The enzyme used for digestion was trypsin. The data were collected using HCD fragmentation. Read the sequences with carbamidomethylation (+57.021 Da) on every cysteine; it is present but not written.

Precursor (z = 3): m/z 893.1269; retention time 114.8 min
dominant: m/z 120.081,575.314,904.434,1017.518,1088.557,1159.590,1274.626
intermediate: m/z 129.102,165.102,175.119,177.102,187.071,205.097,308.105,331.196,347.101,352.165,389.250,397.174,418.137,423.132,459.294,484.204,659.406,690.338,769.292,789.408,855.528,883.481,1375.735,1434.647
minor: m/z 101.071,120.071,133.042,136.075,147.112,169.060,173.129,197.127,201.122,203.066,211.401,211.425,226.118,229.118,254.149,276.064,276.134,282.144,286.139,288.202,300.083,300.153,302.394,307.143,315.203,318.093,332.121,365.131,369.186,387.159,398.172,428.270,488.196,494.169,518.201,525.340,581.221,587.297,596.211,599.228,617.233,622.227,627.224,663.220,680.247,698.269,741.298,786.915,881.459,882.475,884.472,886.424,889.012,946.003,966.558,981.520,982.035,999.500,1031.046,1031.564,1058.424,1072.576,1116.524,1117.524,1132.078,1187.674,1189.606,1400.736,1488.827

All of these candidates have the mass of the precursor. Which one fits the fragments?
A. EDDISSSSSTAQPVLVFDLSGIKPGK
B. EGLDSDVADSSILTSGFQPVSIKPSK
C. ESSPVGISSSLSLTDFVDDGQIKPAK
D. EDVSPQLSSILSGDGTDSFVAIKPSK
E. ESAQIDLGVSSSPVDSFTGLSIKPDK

EGLDSDVADSSILTSGFQPVSIKPSK, listed as B. The number of matched b and y ions is 3 for A, 19 for B, 4 for C, 4 for D and 3 for E.

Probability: 99%
Fragment annotation: 1088.557 is y21(2+) | 120.081 is imm. F | 1274.626 is y25(2+) | 855.528 is y8 | 331.196 is y3 | 459.294 is y4 | 187.071 is b2 | 1375.735 is y13 | 397.174 is b4-18 | 129.102 is y1-18 | 484.204 is b5-18 | 659.406 is y6 | 1488.827 is y14 | 599.228 is b6-18 | 1187.674 is y11 | 698.269 is b7-18 | 282.144 is b3-18 | 169.060 is b2-18 | 981.520 is y19(2+) | 1189.606 is y23(2+) | 318.093 is internal DSD | 525.340 is internal PVSIK | 286.139 is internal GLD | 982.035 is y19(2+) 13C | 946.003 is y18(2+) | 1132.078 is y22(2+) | 966.558 is y9-17 | 300.083 is internal DSD-18 | 1031.046 is y20(2+) | 300.153 is b3 | 398.172 is b4-18 13C | 428.270 is y8(2+) | 147.112 is y1 | 1058.424 is b11-18 | 1031.564 is y20(2+) 13C | 617.233 is b6 | 101.071 is imm. Q
Apparently also in the isolation window: GFFCDAALDVDGETLR/2 at m/z 893.41, with 175.119 is y1 | 205.097 is b2 | 288.202 is y2 | 352.165 is b3 | 389.250 is y3 | 575.314 is y5 | 627.224 is b5 | 690.338 is y6 | 769.292 is b7 | 789.408 is y7 | 904.434 is y8 | 1017.518 is y9 | 1159.590 is y11 | 1434.647 is y13